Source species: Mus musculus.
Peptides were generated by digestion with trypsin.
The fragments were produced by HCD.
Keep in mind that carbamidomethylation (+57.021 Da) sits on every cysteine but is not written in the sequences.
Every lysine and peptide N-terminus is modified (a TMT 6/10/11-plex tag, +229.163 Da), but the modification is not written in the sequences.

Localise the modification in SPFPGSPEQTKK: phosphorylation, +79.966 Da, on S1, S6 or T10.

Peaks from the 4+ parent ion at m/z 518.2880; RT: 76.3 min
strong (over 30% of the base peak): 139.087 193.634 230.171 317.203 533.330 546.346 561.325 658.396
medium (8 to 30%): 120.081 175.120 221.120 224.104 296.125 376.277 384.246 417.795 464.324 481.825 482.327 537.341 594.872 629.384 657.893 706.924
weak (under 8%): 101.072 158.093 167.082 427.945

It sits on S6: SPFPGS[+79.9663]PEQTKK. Putting the modification on S6 matches y3 2+ at 417.795, y4 2+ at 481.825 and y5 2+ at 546.346; putting it on T10 does not. When tested against b1 at 317.203 and b3 at 561.325, the placement at S6 holds and the placement at S1 does not.

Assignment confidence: very strong, 99%
Matched peaks:
ion	m/z
immonium Q	101.07
immonium F	120.08
intact tag	230.17
b1	317.20
y1	376.28
y3 2+	417.80
y4 2+	481.83
y4 2+ M+1	482.33
a3	533.33
y5-H2O 2+	537.34
y5 2+	546.35
b3	561.33
y6 2+	594.87
y7-H3PO4 2+	629.38
y8-H3PO4 2+	657.89
y8-H3PO4 2+ M+1	658.40